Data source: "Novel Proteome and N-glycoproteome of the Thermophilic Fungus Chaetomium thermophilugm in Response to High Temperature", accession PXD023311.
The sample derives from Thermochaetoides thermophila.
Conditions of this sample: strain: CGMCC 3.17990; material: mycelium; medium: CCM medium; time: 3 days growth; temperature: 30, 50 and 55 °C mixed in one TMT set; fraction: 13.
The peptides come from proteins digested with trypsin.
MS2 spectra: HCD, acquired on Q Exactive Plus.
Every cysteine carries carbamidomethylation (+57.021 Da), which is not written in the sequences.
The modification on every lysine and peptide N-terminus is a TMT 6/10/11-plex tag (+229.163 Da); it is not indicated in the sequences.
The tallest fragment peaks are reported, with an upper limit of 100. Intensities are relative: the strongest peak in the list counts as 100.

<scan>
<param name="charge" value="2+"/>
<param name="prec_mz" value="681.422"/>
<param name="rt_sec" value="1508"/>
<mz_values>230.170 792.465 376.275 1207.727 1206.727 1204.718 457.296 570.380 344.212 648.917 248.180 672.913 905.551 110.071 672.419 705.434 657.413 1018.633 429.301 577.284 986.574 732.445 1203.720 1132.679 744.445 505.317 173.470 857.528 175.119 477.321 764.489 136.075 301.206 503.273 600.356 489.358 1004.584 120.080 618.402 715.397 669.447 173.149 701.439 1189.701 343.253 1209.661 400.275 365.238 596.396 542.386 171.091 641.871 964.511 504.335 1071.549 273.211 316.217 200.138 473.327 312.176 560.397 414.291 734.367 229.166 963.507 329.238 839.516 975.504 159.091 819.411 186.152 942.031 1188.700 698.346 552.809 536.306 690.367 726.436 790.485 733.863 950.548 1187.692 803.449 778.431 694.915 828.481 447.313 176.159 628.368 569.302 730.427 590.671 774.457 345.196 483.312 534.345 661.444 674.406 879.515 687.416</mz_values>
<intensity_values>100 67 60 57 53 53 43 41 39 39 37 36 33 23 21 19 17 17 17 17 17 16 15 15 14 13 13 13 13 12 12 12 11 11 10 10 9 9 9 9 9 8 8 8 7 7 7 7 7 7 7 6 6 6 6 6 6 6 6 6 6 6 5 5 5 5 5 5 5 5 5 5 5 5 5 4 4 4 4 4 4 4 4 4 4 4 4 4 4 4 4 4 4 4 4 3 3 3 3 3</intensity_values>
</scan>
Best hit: NLISSLEK [very strong, 99%]
Modifications: only the fixed ones | Monoisotopic mass: 1360.8332 Da | Matched intensity: 45% | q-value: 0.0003 | Taxon: Chaetomium thermophilum | Order taken from the database: none
Peak annotations: 230.170 is cleaved tag; 792.465 is y5; 376.275 is y1; 457.296 is b2; 570.380 is b3; 344.212 is b1; 672.913 is p-NH3++; 905.551 is y6; 672.419 is p-H2O++; 705.434 is y4; 657.413 is b4; 1018.633 is y7; 429.301 is a2; 986.574 is b7; 744.445 is b5; 505.317 is y2; 857.528 is b6; 618.402 is y3; 542.386 is a3; 316.217 is a1; 839.516 is b6-H2O; 726.436 is b5-H2O; 774.457 is y5-H2O
Likely also present: AVWEICK/2 at m/z 682.39, with 400.275 is b2; 536.306 is y2; 715.397 is b4; 778.431 is y4; 828.481 is b5; 964.511 is y5